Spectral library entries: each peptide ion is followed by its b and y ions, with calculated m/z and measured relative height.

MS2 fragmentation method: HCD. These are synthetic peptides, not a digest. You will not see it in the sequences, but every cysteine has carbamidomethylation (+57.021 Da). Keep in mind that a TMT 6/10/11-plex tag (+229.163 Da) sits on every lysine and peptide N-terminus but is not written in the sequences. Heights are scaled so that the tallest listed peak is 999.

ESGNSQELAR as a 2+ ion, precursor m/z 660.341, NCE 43
175.119	949	y1
246.156	90	y2
359.213	230	b1
359.240	230	y3
446.245	140	b2
488.283	80	y4
503.266	180	b3
616.341	60	y5
617.309	420	b4
703.373	110	y6
704.341	310	b5
817.416	70	y7
832.400	420	b6
874.438	120	y8
961.470	999	y9
1074.526	150	b8

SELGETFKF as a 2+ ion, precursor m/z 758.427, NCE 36
166.086	20	y1
317.202	340	b1
446.245	999	b2
523.344	440	y2
559.329	440	b3
616.350	320	b4
670.413	320	y3
675.887	559	b8^2+
745.393	719	b5
771.460	460	y4
846.441	430	b6
900.503	120	y5
957.524	539	y6
993.509	250	b7
1070.608	310	y7
1199.651	150	y8

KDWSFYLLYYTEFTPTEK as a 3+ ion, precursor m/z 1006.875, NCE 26
352.213	70	y4^2+
376.276	140	y1
505.318	40	y2
606.366	50	y3
643.353	150	b6^2+
699.895	380	b7^2+
703.419	999	y4
756.437	819	b8^2+
804.466	380	y5
837.968	709	b9^2+
919.500	280	b10^2+
951.535	280	y6
970.024	210	b11^2+
975.566	50	b4
1034.545	390	b12^2+
1080.578	150	y7
1108.079	260	b13^2+
1158.603	250	b14^2+
1181.625	150	y8
1344.688	110	y9